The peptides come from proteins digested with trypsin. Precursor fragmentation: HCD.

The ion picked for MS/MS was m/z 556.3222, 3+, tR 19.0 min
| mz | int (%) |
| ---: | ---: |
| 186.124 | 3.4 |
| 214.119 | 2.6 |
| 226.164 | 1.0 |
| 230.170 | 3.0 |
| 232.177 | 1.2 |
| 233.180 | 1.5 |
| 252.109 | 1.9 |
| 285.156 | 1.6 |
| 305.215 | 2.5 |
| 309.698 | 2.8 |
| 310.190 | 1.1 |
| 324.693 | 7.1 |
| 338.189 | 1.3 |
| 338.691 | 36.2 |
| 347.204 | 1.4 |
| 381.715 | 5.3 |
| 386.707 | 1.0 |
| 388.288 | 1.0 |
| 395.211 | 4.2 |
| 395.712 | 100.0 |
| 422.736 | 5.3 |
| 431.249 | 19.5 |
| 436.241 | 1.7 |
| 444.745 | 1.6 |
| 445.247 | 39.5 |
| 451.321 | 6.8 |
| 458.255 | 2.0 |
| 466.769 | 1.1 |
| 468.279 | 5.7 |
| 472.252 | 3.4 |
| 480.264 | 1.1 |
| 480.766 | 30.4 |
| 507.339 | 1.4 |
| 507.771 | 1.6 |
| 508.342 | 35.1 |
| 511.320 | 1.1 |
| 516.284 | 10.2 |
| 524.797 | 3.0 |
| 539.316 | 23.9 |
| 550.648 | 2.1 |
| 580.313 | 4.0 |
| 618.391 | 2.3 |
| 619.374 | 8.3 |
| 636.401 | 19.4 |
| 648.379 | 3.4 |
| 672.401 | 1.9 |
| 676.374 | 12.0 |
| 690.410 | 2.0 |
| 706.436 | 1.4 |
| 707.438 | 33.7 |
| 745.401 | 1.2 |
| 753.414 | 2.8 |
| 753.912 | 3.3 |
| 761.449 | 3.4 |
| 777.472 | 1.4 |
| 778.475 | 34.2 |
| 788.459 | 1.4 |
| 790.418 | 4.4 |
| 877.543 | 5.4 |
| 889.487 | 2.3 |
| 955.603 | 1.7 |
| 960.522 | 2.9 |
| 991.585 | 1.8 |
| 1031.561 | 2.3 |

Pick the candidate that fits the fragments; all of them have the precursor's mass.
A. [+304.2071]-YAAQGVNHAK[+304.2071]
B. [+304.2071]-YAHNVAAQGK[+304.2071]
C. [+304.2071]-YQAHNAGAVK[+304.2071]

[+304.2071]-YAHNVAAQGK[+304.2071], listed as B. How many b and y ions does each candidate match? 4 for A, 21 for B and 3 for C.

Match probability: 99%
Assigned peaks: 395.712 (b4^2); 445.247 (b5^2); 338.691 (b3^2); 508.342 (y2); 778.475 (y5); 707.438 (y4); 480.766 (b6^2); 539.316 (b2); 636.401 (y3); 676.374 (b3); 516.284 (b7^2); 619.374 (y3-NH3); 451.321 (y1); 468.279 (b1); 877.543 (y6); 790.418 (b4); 580.313 (b8^2); 648.379 (a3); 186.124 (NV-CO internal); 472.252 (b6-NH3^2); 761.449 (y5-NH3); 960.522 (b6); 214.119 (NV internal); 305.215 (tag ion); 889.487 (b5); 618.391 (y3-H2O); 1031.561 (b7); 550.648 (prec-NH3^3); 690.410 (y4-NH3); 252.109 (HN internal); 991.585 (y7); 436.241 (b5-H2O^2); 507.771 (b7-NH3^2); 285.156 (NVA internal); 310.190 (y3-NH3^2); 511.320 (a2); 386.707 (b4-H2O^2); 226.164 (y1^2)